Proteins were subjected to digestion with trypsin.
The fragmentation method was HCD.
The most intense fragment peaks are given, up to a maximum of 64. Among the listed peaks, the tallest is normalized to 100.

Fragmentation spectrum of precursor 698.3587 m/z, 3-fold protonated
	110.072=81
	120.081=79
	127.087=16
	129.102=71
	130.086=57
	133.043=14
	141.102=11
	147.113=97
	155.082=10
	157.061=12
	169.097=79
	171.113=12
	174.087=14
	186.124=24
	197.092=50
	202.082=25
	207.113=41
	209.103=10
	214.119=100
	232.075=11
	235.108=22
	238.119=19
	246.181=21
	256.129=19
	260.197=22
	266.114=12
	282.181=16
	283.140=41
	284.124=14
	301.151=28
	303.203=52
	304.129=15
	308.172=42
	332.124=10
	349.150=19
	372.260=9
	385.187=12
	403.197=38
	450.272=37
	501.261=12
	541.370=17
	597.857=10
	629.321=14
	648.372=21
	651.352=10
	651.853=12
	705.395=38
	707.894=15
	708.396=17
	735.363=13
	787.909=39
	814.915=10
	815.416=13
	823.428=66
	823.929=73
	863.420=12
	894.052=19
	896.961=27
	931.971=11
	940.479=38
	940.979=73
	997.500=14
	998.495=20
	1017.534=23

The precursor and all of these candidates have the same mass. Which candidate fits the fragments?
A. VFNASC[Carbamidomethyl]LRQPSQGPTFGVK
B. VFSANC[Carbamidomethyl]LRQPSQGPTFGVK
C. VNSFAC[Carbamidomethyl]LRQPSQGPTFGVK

Option: C; peptide: VNSFAC[Carbamidomethyl]LRQPSQGPTFGVK.

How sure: 99%
Marked peaks: 214.12 -> b2, 147.11 -> y1, 120.08 -> immonium F, 823.93 -> y15++ M+1, 940.98 -> y17++ M+1, 129.10 -> y1-H2O, 823.43 -> y15++, 130.09 -> y1-NH3, 303.20 -> y3, 197.09 -> b2-NH3, 283.14 -> b3-H2O, 207.11 -> int. SF-CO, 787.91 -> y14++, 940.48 -> y17++, 403.20 -> int. GPTF, 705.40 -> y7, 450.27 -> y4, 301.15 -> b3, 896.96 -> y16++, 202.08 -> int. NS, 186.12 -> a2, 1017.53 -> y10, 235.11 -> int. SF, 246.18 -> y2, 648.37 -> y6, 256.13 -> int. GPT, 349.15 -> int. NSF, 238.12 -> int. GPT-H2O, 708.40 -> y13++ M+1, 127.09 -> int. GP-CO, 707.89 -> y13++, 133.04 -> immonium C(cam), 174.09 -> int. NS-CO, 284.12 -> b3-NH3, 997.50 -> y18++, 815.42 -> y15-NH3++ M+1, 501.26 -> int. AC[Carbamidomethyl]LR, 651.85 -> y12++ M+1, 232.08 -> int. AC[Carbamidomethyl], 931.97 -> y17-NH3++, 814.92 -> y15-NH3++, 651.35 -> y12++, 155.08 -> int. GP